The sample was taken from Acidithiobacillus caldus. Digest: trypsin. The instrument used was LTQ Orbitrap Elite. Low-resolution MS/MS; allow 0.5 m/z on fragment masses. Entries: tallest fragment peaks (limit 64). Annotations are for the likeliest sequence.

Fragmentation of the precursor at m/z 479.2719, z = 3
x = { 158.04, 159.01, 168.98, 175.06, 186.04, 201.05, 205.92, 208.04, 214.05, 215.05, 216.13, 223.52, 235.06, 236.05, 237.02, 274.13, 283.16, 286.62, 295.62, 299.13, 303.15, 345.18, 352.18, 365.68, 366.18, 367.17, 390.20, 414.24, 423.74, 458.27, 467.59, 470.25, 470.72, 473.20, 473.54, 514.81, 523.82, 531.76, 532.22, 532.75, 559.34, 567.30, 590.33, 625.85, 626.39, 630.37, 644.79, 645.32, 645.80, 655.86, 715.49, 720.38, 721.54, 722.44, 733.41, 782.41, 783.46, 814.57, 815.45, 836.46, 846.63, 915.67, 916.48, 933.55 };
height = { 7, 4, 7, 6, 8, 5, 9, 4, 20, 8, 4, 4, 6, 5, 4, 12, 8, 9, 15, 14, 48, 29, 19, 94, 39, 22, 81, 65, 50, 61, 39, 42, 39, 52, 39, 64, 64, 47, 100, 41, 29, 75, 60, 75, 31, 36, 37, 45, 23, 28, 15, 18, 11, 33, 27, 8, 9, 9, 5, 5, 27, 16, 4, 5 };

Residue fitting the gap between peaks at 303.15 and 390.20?
The observed gap, 87.05, agrees with the residue mass of serine (S), 87.03.

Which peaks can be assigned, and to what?
  175.06 y1 +R
  303.15 y3 +GA
  390.20 y4 +S
  590.33 y6 +SL
  295.62 y6++
  352.18 y7++ +I
  625.85 y12++
  186.04 b2 +NA
  299.13 b3 +I
  733.41 b7
  846.63 b8 +I
  423.74 b8++
  933.55 b9 +S
  467.59 b9++
  523.82 b10++ +L
  567.30 b11++ +S
  168.98 b2-NH3
  473.54 parent-H2O+++

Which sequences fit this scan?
{"NAIHPTVISLSGAR": 0.99}

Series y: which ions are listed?
y1, y3, y4, y6, y7 and y12.